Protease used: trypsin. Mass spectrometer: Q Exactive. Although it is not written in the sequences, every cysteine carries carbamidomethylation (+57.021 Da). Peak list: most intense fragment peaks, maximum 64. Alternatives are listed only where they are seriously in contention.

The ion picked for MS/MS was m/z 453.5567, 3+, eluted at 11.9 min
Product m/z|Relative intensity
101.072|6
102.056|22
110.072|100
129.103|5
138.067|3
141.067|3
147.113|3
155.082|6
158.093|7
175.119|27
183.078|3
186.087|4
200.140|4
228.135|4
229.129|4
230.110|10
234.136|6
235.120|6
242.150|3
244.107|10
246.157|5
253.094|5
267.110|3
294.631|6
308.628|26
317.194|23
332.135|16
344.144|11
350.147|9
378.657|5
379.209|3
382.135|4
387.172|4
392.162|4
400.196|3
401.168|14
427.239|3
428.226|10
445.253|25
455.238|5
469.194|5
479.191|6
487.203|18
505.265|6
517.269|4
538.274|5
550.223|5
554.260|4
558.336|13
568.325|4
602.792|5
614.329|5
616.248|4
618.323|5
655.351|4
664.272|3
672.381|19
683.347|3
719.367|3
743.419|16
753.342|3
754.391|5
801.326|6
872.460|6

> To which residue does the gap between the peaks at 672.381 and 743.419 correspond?
Delta = 71.038; match: alanine (A) (residue mass 71.037).

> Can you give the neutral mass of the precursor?
1357.648 Da, the result of (m/z minus 1.00728) times 3.

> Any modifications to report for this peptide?
No modifications to list.

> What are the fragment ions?
imm Q 101.07, imm E 102.06, imm H 110.07, y1-NH3 158.09, y1 175.12, int. AN 186.09, int. NL-CO 200.14, int. NL 228.14, y2-NH3 229.13, b2 235.12, int. LQ 242.15, b4^2+ 244.11, y2 246.16, int. DH 253.09, int. HE 267.11, b5^2+ 308.63, y3 317.19, b3-H2O 332.14, b6^2+ 344.14, b3 350.15, int. DHE 382.14, b7-H2O^2+ 392.16, b7^2+ 401.17, y4-NH3 428.23, y4 445.25, b4-H2O 469.19, int. PDHE 479.19, b4 487.20, y9^2+ 505.27, int. PDHEA 550.22, y10-NH3^2+ 554.26, y5 558.34, y11-NH3^2+ 602.79, b5 616.25, y6-NH3 655.35, int. PDHEAN 664.27, y6 672.38, y7 743.42, b7 801.33, y8 872.46

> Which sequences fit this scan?
* HPDHEANLQAAR: 99%

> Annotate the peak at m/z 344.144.
m/z 344.144 is identified as b6^2+, representing the first 6 residues (HPDHEA), charge 2+.

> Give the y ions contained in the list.
y1, y2, y3, y4, y5, y6, y7, y8 and y9.

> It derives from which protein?
Large ribosomal subunit protein uL3m (FUG_LOCUS289766, A0A4E9DEJ0, Gibberella zeae), residues 304 to 315; it is shared, with other genes numbering 1.